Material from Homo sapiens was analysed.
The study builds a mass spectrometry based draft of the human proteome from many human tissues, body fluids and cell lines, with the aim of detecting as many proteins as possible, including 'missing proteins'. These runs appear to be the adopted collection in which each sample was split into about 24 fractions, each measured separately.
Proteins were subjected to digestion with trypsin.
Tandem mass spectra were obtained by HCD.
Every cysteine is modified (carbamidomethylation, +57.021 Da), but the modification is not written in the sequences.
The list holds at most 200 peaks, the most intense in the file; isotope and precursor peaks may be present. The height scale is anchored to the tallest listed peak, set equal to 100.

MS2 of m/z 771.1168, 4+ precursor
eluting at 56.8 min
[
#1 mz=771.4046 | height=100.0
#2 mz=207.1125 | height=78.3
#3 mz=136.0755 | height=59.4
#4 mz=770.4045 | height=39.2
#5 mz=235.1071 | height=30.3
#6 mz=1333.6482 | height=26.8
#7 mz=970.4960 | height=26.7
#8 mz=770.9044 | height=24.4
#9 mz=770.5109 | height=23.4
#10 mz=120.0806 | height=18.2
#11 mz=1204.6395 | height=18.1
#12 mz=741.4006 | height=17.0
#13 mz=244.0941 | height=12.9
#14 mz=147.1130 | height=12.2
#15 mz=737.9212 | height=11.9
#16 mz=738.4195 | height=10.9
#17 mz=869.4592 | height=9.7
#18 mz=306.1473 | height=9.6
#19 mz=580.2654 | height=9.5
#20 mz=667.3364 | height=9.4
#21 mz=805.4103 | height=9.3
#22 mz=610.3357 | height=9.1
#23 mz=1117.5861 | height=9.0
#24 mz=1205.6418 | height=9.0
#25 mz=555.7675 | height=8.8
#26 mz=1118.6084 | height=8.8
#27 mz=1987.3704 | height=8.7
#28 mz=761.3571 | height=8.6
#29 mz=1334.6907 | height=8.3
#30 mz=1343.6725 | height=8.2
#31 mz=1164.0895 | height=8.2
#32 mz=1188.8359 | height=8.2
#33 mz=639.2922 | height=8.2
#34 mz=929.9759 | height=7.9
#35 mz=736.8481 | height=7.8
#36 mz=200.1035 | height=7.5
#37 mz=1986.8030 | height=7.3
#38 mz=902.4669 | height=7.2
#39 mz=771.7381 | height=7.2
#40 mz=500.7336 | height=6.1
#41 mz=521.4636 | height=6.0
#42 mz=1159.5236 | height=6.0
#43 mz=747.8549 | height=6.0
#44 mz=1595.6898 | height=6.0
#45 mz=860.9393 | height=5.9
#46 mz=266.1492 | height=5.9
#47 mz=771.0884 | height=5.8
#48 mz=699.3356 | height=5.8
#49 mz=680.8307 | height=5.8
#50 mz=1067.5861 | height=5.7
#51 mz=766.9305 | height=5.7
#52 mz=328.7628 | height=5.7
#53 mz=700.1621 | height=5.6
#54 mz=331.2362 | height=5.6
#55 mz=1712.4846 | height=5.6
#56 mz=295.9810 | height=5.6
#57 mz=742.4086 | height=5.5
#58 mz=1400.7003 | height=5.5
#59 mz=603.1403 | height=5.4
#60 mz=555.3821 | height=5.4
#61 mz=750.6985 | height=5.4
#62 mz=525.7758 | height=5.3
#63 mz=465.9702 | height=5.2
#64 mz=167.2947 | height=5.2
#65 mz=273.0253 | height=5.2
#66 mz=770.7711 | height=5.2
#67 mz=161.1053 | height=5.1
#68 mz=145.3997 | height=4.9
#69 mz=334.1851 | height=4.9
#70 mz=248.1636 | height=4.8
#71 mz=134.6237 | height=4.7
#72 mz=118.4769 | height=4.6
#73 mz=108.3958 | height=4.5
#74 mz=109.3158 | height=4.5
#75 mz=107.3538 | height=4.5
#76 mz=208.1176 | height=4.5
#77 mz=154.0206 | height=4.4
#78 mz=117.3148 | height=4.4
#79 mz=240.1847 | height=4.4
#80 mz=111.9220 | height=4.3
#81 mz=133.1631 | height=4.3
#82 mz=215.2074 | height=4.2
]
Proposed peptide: AYAANSHQGQMLAQYIESFTQGSIEAHK selected as M+1 (70%); AYAANSHQGQMLAQ(+0.98)YIESFTQGSIEAHK (15%)
Protein: Dipeptidyl peptidase 3 (DPP3, Q9NY33)
Peak assignments, taking the likeliest candidate:
- immonium F, 120.0806
- immonium Y, 136.0755
- y1, 147.1130
- int(AQ), 200.1035
- a2, 207.1125
- a2 iso1, 208.1176
- b2, 235.1071
- b3, 306.1473
- b11++, 580.2654
- y6-NH3, 667.3364
- y7, 741.4006
- y7 iso1, 742.4086
- y14++, 805.4103
- y8, 869.4592
- y9, 970.4960
- y10, 1117.5861
- b11, 1159.5236
- y12, 1333.6482
- y24-H2O++, 1343.6725